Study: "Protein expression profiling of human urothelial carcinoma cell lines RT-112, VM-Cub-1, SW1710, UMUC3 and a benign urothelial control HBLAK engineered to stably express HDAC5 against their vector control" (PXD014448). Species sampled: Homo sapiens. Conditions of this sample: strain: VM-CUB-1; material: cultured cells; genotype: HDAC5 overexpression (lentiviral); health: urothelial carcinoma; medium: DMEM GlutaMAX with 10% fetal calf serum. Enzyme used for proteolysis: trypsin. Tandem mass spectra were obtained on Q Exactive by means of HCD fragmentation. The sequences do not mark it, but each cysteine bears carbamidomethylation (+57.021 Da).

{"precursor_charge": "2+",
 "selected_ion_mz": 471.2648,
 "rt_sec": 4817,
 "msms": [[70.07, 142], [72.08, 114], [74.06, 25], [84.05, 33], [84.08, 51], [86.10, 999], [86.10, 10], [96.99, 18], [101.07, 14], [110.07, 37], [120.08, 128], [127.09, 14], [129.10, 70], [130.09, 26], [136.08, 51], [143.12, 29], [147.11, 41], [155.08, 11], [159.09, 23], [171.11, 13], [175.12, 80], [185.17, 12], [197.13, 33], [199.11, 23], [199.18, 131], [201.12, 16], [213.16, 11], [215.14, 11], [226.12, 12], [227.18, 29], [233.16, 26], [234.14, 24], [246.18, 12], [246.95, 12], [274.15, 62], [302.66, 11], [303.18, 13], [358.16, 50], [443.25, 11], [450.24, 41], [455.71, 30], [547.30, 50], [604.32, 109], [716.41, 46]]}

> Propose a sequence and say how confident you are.
[-17.0265]-QIIGPFQR - high

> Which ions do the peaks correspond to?
70.07 P immonium
84.05 a1
86.10 L/I immonium
101.07 Q immonium
120.08 F immonium
127.09 int. GP-CO
143.12 int. IG-CO
155.08 int. GP
171.11 int. IG
175.12 y1
197.13 a2
199.18 int. II-CO
227.18 int. II
274.15 y4++
302.66 y5++
303.18 y2
450.24 y3
547.30 y4
604.32 y5

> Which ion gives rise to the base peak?
At m/z 86.10: L/I immonium, corresponding to the immonium ion of leucine or isoleucine.